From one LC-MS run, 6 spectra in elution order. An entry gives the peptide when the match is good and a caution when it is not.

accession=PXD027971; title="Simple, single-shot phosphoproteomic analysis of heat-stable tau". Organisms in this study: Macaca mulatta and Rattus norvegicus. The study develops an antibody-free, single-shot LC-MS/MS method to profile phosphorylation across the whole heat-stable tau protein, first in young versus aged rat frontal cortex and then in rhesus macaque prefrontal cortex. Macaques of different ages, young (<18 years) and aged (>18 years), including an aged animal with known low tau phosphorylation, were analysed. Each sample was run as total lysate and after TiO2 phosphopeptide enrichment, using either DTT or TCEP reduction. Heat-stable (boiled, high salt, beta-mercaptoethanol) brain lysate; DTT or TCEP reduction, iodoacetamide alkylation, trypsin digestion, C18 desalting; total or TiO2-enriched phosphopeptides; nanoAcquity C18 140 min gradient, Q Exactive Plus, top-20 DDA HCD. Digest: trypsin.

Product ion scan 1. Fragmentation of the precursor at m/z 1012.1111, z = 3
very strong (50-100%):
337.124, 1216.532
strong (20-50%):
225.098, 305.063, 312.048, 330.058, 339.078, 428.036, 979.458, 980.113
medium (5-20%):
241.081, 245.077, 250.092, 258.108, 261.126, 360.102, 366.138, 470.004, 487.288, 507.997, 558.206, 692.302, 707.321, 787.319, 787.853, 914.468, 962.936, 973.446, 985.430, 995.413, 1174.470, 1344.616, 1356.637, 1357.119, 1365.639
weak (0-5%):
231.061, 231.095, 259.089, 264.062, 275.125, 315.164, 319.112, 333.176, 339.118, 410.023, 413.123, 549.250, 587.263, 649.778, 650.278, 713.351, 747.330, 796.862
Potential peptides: {"HS[+79.9663]PGVSKEDSEEQTVKPGPEEGTSEEGK": "70%", "HSPGVS[+79.9663]KEDSEEQTVKPGPEEGTSEEGK": "15%", "HSPGVSKEDS[+79.9663]EEQTVKPGPEEGTSEEGK": "5%"}
Peak annotations for the leading candidate: y5 2+ = 275.125 | b2 = 305.063 | y3-H2O = 315.164 | y3 = 333.176 | y5 = 549.250 | b5 = 558.206 | y7 = 707.321 | y14-H2O 2+ = 713.351 | b14-H3PO4 2+ = 747.330 | b14-H2O 2+ = 787.319 | b15-H3PO4 2+ = 796.862 | precursor-H3PO4 3+ = 979.458 | y12 = 1216.532 | y13 = 1344.616 | y26-H2O 2+ = 1356.637 | y26-NH3 2+ = 1357.119 | y26 2+ = 1365.639

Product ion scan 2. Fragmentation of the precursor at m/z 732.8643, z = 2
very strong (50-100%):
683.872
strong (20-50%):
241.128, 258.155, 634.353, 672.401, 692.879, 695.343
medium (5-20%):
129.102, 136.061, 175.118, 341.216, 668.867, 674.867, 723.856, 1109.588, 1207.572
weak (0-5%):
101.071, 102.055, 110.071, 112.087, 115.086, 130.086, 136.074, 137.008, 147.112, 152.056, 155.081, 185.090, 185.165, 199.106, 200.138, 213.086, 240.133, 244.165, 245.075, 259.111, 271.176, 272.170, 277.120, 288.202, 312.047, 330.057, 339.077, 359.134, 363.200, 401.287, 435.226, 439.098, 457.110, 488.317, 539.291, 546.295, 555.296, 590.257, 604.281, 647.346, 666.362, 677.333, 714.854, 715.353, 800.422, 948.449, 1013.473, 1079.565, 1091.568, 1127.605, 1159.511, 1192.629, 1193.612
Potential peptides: {"TRPPSSS[+79.9663]PSSIIR": "95%"}
Theoretical neutral mass: 1463.7134 Da
Precursor mass error: +0.5 ppm
Source protein: Family with sequence similarity 117, member B (Fam117b, F1M8D5)
Peak annotations: R-NH3 immonium = 112.087 | y1 = 175.118 | int PS = 185.090 | b2-NH3 = 241.128 | b2 = 258.155 | y2-NH3 = 271.176 | y2 = 288.202 | y3 = 401.287 | y4 = 488.317 | b5 = 539.291 | y11-H3PO4 2+ = 555.296 | y11 2+ = 604.281 | y6 = 672.401 | precursor-H3PO4 2+ = 683.872 | b7-H3PO4 = 695.343 | precursor-H2O 2+ = 723.856 | y11-H3PO4 = 1109.588 | b11-H2O = 1159.511 | b12-H3PO4 = 1192.629 | y11 = 1207.572

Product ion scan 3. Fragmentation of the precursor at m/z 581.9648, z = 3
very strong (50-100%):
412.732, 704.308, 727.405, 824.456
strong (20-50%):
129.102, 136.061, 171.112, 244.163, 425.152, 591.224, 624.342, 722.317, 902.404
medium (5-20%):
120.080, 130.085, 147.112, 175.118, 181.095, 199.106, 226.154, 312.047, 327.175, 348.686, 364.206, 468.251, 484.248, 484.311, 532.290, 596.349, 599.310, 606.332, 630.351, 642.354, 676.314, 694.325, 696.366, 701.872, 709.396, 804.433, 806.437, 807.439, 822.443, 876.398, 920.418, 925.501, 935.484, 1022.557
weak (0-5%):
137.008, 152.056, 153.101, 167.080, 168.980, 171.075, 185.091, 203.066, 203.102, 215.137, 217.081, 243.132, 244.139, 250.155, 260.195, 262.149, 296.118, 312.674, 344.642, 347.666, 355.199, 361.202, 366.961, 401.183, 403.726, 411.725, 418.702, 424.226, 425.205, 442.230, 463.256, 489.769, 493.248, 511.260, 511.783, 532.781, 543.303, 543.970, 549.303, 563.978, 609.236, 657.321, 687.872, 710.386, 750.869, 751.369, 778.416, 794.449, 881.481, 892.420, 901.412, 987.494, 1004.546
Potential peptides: {"SRT[+79.9663]PSLPTPPTREPK": "85%", "S[+79.9663]RTPSLPTPPTREPK": "10%"}
Theoretical neutral mass: 1742.8716 Da
Precursor mass error: +0.5 ppm
Peak annotations for the leading candidate: y1-H2O = 129.102 | y1-NH3 = 130.085 | y1 = 147.112 | int PS-H2O = 167.080 | int PT-CO = 171.112 | int PT-H2O = 181.095 | int PS = 185.091 | int PT = 199.106 | y2-H2O = 226.154 | b2 = 244.139 | y2 = 244.163 | b5-H2O 2+ = 296.118 | b6-H3PO4 2+ = 312.674 | b3-H3PO4 = 327.175 | y3-H2O = 355.199 | b7-H3PO4 2+ = 361.202 | y6 2+ = 364.206 | b7-H2O 2+ = 401.183 | y7-H2O 2+ = 403.726 | b8-H3PO4 2+ = 411.725 | y7 2+ = 412.732 | b4-H3PO4 = 424.226 | b3 = 425.152 | y8 2+ = 463.256 | int PTRE = 484.248 | b5-H3PO4 = 511.260 | y9 2+ = 511.783 | precursor-H3PO4 3+ = 549.303 | b5-H2O = 591.224 | b5 = 609.236 | b6-H3PO4 = 624.342 | y5 = 630.351 | a6 = 694.325 | b13-H3PO4 2+ = 701.872 | b6-H2O = 704.308 | y6-H2O = 709.396 | b6 = 722.317 | y6 = 727.405 | b8-H3PO4 = 822.443 | y7 = 824.456 | a8 = 892.420 | b8-H2O = 902.404 | b8 = 920.418 | y8 = 925.501 | y9-H2O = 1004.546 | y9 = 1022.557

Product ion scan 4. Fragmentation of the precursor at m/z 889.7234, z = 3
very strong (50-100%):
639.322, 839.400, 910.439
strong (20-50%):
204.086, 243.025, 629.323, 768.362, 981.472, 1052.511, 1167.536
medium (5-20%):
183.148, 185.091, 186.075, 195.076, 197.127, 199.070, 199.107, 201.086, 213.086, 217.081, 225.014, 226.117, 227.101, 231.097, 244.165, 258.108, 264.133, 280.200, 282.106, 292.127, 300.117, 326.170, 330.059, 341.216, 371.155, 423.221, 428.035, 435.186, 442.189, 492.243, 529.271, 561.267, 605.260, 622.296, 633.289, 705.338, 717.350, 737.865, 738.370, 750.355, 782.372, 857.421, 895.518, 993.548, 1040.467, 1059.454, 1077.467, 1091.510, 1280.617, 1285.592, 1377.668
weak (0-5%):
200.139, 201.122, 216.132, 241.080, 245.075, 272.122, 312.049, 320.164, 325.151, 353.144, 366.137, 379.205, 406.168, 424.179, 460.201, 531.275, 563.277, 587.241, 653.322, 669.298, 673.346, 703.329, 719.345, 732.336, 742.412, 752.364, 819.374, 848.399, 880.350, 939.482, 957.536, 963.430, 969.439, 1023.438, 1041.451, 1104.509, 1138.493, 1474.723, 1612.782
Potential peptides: {"ESTAAYQTSSS[+79.9663]PPIDAAAAEPYGFR": "45%", "ESTAAYQTS[+79.9663]SSPPIDAAAAEPYGFR": "20%", "ESTAAYQTSS[+79.9663]SPPIDAAAAEPYGFR": "15%", "ESTAAYQT[+79.9663]SSSPPIDAAAAEPYGFR": "15%"}
Source protein: Microtubule-associated protein 1B (Map1b, P15205)
Peak annotations for the leading candidate: b2-H2O = 199.070 | int EP-CO = 199.107 | int AE = 201.086 | b2 = 217.081 | int EP = 227.101 | int DAA = 258.108 | int YQ-CO = 264.133 | int AAE = 272.122 | int YQ = 292.127 | b3-H2O = 300.117 | y5 2+ = 320.164 | int PID = 326.170 | b4-H2O = 371.155 | y3 = 379.205 | int PPID = 423.221 | b5-H2O = 442.189 | b5 = 460.201 | y5-NH3 = 622.296 | y5 = 639.322 | y14 2+ = 737.865 | y14 2+ isotope = 738.370 | y6-H2O = 750.355 | y6 = 768.362 | y7 = 839.400 | y8 = 910.439 | y9 = 981.472 | y10 = 1052.511 | y11 = 1167.536 | y12 = 1280.617 | y13 = 1377.668 | y14 = 1474.723

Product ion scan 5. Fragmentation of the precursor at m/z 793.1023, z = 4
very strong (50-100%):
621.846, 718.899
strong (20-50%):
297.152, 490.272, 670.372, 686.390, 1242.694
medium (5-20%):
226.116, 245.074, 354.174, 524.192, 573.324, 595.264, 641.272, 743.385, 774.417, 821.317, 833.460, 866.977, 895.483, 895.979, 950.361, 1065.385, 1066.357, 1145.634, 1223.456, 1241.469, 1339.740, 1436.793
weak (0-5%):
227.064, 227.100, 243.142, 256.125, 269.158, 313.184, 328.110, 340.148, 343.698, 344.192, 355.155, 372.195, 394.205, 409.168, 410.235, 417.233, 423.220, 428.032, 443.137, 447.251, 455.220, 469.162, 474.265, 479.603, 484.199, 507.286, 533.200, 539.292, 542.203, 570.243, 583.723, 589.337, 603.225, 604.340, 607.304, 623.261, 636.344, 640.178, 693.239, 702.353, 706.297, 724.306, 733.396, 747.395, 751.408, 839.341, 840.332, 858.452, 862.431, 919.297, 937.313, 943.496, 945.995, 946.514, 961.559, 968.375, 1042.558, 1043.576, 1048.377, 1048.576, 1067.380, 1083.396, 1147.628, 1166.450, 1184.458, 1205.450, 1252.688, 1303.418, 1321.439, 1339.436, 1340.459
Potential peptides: {"EDLS[+79.9663]DVT[+79.9663]DEDTGPAQPPPPSKFPVPAFR": "90%", "EDLS[+79.9663]DVTDEDT[+79.9663]GPAQPPPPSKFPVPAFR": "5%"}
Theoretical neutral mass: 3168.3730 Da
Precursor mass error: +2.2 ppm
Source protein: Rab-like protein 6 (Rabl6, A6JT87)
Peak annotations for the leading candidate: int QP = 226.116 | b2-H2O = 227.064 | b2 = 245.074 | int TGP = 256.125 | int PAQ = 297.152 | int PSK = 313.184 | b3-H2O = 340.148 | y6 2+ = 343.698 | int FPV = 344.192 | int GPAQ = 354.174 | int PAQP = 394.205 | int PPSK = 410.235 | y7 2+ = 417.233 | y12 3+ = 447.251 | y13 3+ = 479.603 | y4 = 490.272 | int PPPSK = 507.286 | b5-H3PO4 = 542.203 | y10 2+ = 573.324 | y5 = 589.337 | int PPPPSK = 604.340 | y11 2+ = 621.846 | b5 = 640.178 | b6-H3PO4 = 641.272 | y12 2+ = 670.372 | y6 = 686.390 | y13 2+ = 718.899 | y14-NH3 2+ = 774.417 | y7 = 833.460 | y16-NH3 2+ = 858.452 | y16 2+ = 866.977 | y17 2+ = 895.483 | y17 2+ isotope = 895.979 | b8-H3PO4 = 937.313 | y18 2+ = 945.995 | y8 = 961.559 | y9 = 1048.576 | b9-H3PO4 = 1066.357 | y10 = 1145.634 | y11 = 1242.694 | b12-H3PO4 = 1339.436 | y12 = 1339.740 | y13 = 1436.793

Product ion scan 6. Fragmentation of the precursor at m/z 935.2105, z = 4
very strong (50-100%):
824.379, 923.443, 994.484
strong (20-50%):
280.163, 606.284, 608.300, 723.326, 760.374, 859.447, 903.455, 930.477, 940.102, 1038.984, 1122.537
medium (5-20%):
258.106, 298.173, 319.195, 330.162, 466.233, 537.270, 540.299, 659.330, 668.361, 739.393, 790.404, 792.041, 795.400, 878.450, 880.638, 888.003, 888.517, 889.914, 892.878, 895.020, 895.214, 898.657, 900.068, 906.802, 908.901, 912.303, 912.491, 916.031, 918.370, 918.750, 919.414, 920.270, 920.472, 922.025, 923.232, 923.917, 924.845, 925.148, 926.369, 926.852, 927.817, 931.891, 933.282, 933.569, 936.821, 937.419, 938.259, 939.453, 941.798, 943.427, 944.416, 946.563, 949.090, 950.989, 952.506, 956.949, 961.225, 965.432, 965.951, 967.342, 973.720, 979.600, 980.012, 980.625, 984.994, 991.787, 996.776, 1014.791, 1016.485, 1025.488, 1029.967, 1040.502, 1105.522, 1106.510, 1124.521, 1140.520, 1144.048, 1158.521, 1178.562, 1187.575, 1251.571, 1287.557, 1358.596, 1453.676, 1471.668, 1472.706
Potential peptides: {"EDQKGEEQTIEALKQDSFPISLEQAVTDAAM[+15.9949]ATK": "99%"}
Theoretical neutral mass: 3736.7989 Da
Precursor mass error: +3.7 ppm
Source protein: Microtubule-associated protein (Map2, A0A8I6GHK9)
Peak annotations: int EQ = 258.106 | int PIS-H2O = 280.163 | int PIS = 298.173 | y3 = 319.195 | int SLE = 330.162 | y4 = 466.233 | y5 = 537.270 | int PISLE = 540.299 | y6 = 608.300 | y7-CH4SO = 659.330 | int PISLEQ = 668.361 | y7 = 723.326 | y8-CH4SO = 760.374 | b21 3+ = 792.041 | y8 = 824.379 | y9-CH4SO = 859.447 | y9 = 923.443 | b8-H2O = 926.369 | y10-CH4SO = 930.477 | y18-H2O 2+ = 939.453 | b17-NH3 2+ = 956.949 | b17 2+ = 965.432 | y10 = 994.484 | b18-H2O 2+ = 1029.967 | b18 2+ = 1038.984 | y11-NH3 = 1105.522 | y11 = 1122.537 | b10-H2O = 1140.520 | b20 2+ = 1144.048 | b10 = 1158.521 | b21-H2O 2+ = 1178.562 | b21 2+ = 1187.575 | y12 = 1251.571 | b11 = 1287.557 | b12 = 1358.596 | b13-H2O = 1453.676 | b13 = 1471.668